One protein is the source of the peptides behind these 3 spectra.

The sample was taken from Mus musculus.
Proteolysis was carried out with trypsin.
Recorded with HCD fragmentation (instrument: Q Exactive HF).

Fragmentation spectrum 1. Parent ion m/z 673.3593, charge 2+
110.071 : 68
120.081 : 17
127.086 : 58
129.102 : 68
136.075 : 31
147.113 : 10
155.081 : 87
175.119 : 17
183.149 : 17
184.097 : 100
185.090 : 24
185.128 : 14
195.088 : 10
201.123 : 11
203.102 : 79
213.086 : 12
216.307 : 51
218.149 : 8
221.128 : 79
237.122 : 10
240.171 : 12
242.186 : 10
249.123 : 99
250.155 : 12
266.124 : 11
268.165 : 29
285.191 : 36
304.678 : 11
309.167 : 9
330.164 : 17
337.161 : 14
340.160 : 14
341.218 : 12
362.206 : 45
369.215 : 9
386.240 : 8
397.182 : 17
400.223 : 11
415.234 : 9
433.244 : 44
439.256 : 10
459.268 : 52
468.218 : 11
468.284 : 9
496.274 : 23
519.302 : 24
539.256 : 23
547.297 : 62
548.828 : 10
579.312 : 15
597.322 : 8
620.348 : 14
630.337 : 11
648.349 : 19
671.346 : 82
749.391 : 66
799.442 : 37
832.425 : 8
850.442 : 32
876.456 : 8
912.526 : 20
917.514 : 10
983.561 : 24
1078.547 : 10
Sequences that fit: {"GPLK[Succinyl]TPIAAGHPS": "90%"}
Fragment assignments:
110.071 : 68 (imm(H))
120.081 : 17 (none)
127.086 : 58 (a2)
129.102 : 68 (none)
136.075 : 31 (none)
147.113 : 10 (none)
155.081 : 87 (b2)
175.119 : 17 (none)
183.149 : 17 (none)
184.097 : 100 (none)
185.090 : 24 (y2-H2O)
185.128 : 14 (none)
195.088 : 10 (none)
201.123 : 11 (none)
203.102 : 79 (y2)
213.086 : 12 (none)
216.307 : 51 (none)
218.149 : 8 (none)
221.128 : 79 (none)
237.122 : 10 (none)
240.171 : 12 (a3)
242.186 : 10 (none)
249.123 : 99 (none)
250.155 : 12 (b3-H2O)
266.124 : 11 (AGH internal)
268.165 : 29 (b3)
285.191 : 36 (none)
304.678 : 11 (none)
309.167 : 9 (none)
330.164 : 17 (none)
337.161 : 14 (AAGH internal)
340.160 : 14 (y3)
341.218 : 12 (none)
362.206 : 45 (none)
369.215 : 9 (none)
386.240 : 8 (none)
397.182 : 17 (y4)
400.223 : 11 (none)
415.234 : 9 (none)
433.244 : 44 (none)
439.256 : 10 (PLK[Succinyl] internal)
459.268 : 52 (none)
468.218 : 11 (y5)
468.284 : 9 (none)
496.274 : 23 (b4)
519.302 : 24 (none)
539.256 : 23 (y6)
547.297 : 62 (PIAAGH internal)
548.828 : 10 (none)
579.312 : 15 (b5-H2O)
597.322 : 8 (b5)
620.348 : 14 (none)
630.337 : 11 (none)
648.349 : 19 (none)
671.346 : 82 (none)
749.391 : 66 (y8)
799.442 : 37 (none)
832.425 : 8 (y9-H2O)
850.442 : 32 (y9)
876.456 : 8 (none)
912.526 : 20 (none)
917.514 : 10 (none)
983.561 : 24 (none)
1078.547 : 10 (y10)

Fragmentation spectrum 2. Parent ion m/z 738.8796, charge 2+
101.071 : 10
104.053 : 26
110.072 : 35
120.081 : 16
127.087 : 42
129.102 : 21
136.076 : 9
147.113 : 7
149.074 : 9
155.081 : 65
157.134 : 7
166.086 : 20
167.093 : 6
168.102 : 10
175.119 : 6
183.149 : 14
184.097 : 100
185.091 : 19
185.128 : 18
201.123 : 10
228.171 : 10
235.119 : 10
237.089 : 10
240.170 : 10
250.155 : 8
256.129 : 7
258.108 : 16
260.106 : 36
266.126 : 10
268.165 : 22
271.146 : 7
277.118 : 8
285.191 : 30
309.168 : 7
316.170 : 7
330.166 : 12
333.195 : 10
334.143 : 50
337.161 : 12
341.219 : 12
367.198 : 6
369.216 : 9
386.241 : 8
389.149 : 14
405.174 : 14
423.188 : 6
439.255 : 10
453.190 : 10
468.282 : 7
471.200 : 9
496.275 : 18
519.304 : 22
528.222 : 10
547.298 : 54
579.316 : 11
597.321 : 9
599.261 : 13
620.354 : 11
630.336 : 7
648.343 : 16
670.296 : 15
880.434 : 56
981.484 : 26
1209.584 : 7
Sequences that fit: {"GPLK[Succinyl]TPIAAGHPSM": "90%"}
Fragment assignments:
101.071 : 10 (none)
104.053 : 26 (imm(M))
110.072 : 35 (imm(H))
120.081 : 16 (none)
127.087 : 42 (a2)
129.102 : 21 (none)
136.076 : 9 (none)
147.113 : 7 (none)
149.074 : 9 (none)
155.081 : 65 (b2)
157.134 : 7 (IA-CO internal)
166.086 : 20 (none)
167.093 : 6 (none)
168.102 : 10 (none)
175.119 : 6 (none)
183.149 : 14 (none)
184.097 : 100 (none)
185.091 : 19 (PS internal)
185.128 : 18 (IA internal)
201.123 : 10 (none)
228.171 : 10 (none)
235.119 : 10 (HP internal)
237.089 : 10 (y2)
240.170 : 10 (a3)
250.155 : 8 (b3-H2O)
256.129 : 7 (none)
258.108 : 16 (none)
260.106 : 36 (none)
266.126 : 10 (AGH internal)
268.165 : 22 (b3)
271.146 : 7 (none)
277.118 : 8 (none)
285.191 : 30 (none)
309.168 : 7 (none)
316.170 : 7 (none)
330.166 : 12 (K[Succinyl]T internal)
333.195 : 10 (none)
334.143 : 50 (y3)
337.161 : 12 (AAGH internal)
341.219 : 12 (none)
367.198 : 6 (none)
369.216 : 9 (none)
386.241 : 8 (none)
389.149 : 14 (none)
405.174 : 14 (none)
423.188 : 6 (none)
439.255 : 10 (PLK[Succinyl] internal)
453.190 : 10 (y4-H2O)
468.282 : 7 (a4)
471.200 : 9 (y4)
496.275 : 18 (b4)
519.304 : 22 (none)
528.222 : 10 (y5)
547.298 : 54 (PIAAGH internal)
579.316 : 11 (b5-H2O)
597.321 : 9 (b5)
599.261 : 13 (y6)
620.354 : 11 (none)
630.336 : 7 (none)
648.343 : 16 (none)
670.296 : 15 (y7)
880.434 : 56 (y9)
981.484 : 26 (y10)
1209.584 : 7 (y11)

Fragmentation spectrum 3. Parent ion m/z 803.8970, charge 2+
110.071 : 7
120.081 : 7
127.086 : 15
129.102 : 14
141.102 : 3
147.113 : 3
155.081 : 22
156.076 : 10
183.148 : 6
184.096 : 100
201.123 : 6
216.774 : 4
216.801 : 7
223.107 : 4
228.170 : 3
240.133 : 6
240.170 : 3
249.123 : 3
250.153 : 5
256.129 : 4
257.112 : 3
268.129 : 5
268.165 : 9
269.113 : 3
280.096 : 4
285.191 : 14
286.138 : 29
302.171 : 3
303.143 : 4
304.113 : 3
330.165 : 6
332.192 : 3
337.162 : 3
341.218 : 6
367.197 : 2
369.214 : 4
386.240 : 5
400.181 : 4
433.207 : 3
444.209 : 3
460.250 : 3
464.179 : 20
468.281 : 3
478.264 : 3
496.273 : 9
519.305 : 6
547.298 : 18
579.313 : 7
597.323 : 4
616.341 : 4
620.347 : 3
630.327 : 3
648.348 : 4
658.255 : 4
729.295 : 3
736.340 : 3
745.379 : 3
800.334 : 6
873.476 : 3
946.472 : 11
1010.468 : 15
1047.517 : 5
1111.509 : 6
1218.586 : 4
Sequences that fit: {"GPLK[Succinyl]TPIAAGHPSM[Oxidation]N": "90%"}
Fragment assignments:
110.071 : 7 (imm(H))
120.081 : 7 (none)
127.086 : 15 (a2)
129.102 : 14 (none)
141.102 : 3 (none)
147.113 : 3 (none)
155.081 : 22 (b2)
156.076 : 10 (none)
183.148 : 6 (none)
184.096 : 100 (none)
201.123 : 6 (none)
216.774 : 4 (none)
216.801 : 7 (none)
223.107 : 4 (none)
228.170 : 3 (none)
240.133 : 6 (none)
240.170 : 3 (a3)
249.123 : 3 (none)
250.153 : 5 (b3-H2O)
256.129 : 4 (none)
257.112 : 3 (none)
268.129 : 5 (none)
268.165 : 9 (b3)
269.113 : 3 (none)
280.096 : 4 (y2)
285.191 : 14 (none)
286.138 : 29 (none)
302.171 : 3 (none)
303.143 : 4 (none)
304.113 : 3 (none)
330.165 : 6 (none)
332.192 : 3 (none)
337.162 : 3 (AAGH internal)
341.218 : 6 (none)
367.197 : 2 (none)
369.214 : 4 (none)
386.240 : 5 (none)
400.181 : 4 (y4-CH4SO)
433.207 : 3 (none)
444.209 : 3 (none)
460.250 : 3 (none)
464.179 : 20 (y4)
468.281 : 3 (a4)
478.264 : 3 (b4-H2O)
496.273 : 9 (b4)
519.305 : 6 (none)
547.298 : 18 (PIAAGH internal)
579.313 : 7 (b5-H2O)
597.323 : 4 (b5)
616.341 : 4 (none)
620.347 : 3 (none)
630.327 : 3 (none)
648.348 : 4 (none)
658.255 : 4 (y6)
729.295 : 3 (y7)
736.340 : 3 (none)
745.379 : 3 (none)
800.334 : 6 (y8)
873.476 : 3 (none)
946.472 : 11 (y10-CH4SO)
1010.468 : 15 (y10)
1047.517 : 5 (y11-CH4SO)
1111.509 : 6 (y11)
1218.586 : 4 (none)

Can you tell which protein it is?
Isocitrate dehydrogenase [NAD] subunit alpha, mitochondrial (Idh3a, Q9D6R2).

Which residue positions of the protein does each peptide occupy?
GPLKTPIAAGHPS (97-109), GPLKTPIAAGHPSM (97-110), GPLKTPIAAGHPSMN (97-111).

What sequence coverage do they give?
Coverage = 15/366 residues = 4%.